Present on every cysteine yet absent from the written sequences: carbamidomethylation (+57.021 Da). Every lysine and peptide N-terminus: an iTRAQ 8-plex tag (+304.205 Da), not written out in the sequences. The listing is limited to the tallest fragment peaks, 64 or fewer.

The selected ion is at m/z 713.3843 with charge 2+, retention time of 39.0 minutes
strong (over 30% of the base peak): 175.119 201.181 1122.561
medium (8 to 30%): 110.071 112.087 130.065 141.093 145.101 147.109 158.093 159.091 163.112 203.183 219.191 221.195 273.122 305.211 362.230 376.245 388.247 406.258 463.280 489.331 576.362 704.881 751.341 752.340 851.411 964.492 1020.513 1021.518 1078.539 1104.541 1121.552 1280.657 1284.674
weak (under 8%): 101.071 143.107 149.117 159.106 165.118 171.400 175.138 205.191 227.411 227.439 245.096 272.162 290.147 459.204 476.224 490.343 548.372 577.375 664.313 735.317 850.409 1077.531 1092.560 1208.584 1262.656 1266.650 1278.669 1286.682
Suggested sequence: TGLVSSTWDR
How sure: high
Modified residues: only the fixed ones; Molecular formula: C55[13C]7H100N17[15N]O20; Monoisotopic mass: 1424.7566 Da; Cleavages seen: 8 of 9; Stretches of unproven order: S6-T7
Labelled peaks: {"Imm-R-NH3": 112.087, "y1-NH3+": 158.093, "Imm-W": 159.091, "y1+": 175.119, "y2-NH3+": 273.122, "y2+": 290.147, "intact tag": 305.211, "b1+": 406.258, "y3-NH3+": 459.204, "b2+": 463.280, "y3+": 476.224, "a3+": 548.372, "b3+": 576.362, "y5+": 664.313, "precursor-NH3++": 704.881, "y6+": 751.341, "y7+": 850.409, "y9+": 1020.513}

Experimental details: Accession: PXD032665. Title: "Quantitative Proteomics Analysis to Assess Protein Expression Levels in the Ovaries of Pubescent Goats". The origin of the sample is Capra hircus. Experimental condition: strain: Anhui white goat; material: ovary; itraq mix: prepubertal and pubertal ovaries. Enzymatic digestion was performed using trypsin. The peptides were measured on Q Exactive HF.